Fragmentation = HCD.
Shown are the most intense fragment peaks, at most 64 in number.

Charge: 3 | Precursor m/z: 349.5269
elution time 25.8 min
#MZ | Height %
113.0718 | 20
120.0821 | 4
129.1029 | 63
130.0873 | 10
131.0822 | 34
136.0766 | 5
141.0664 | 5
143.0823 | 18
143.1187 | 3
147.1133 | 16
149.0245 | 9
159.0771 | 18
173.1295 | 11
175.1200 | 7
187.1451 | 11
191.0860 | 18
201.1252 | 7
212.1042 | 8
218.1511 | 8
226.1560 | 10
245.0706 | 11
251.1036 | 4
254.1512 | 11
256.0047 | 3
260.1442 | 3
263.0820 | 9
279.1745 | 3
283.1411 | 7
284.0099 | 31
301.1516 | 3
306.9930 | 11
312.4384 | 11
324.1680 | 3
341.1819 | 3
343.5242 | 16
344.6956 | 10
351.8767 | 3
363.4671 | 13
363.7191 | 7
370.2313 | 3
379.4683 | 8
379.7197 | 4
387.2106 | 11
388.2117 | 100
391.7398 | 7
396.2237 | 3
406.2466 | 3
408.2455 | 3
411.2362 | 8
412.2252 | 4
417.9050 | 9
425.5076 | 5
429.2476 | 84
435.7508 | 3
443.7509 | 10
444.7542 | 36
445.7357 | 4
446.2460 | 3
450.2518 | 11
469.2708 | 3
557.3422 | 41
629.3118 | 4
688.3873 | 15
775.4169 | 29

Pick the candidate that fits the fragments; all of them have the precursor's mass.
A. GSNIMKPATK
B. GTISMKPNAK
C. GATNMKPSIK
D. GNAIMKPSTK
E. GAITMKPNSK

B fits best.

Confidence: high, 99%
Assignments:
147.1133	y1
218.1511	y2
429.2476	y4
557.3422	y5
279.1745	y5^2
688.3873	y6
344.6956	y6^2
775.4169	y7
388.2117	y7^2
444.7542	y8^2
159.0771	b2
129.1029	y1-H2O
130.0873	y1-NH3
201.1252	y2-NH3
411.2362	y4-H2O
412.2252	y4-NH3
435.7508	y8-H2O^2
141.0664	b2-H2O
254.1512	b3-H2O
341.1819	b4-H2O
131.0822	a2
343.5242	precursor-H2O^3
212.1042	internal PN
226.1560	internal KP
260.1442	internal MK
283.1411	internal PNA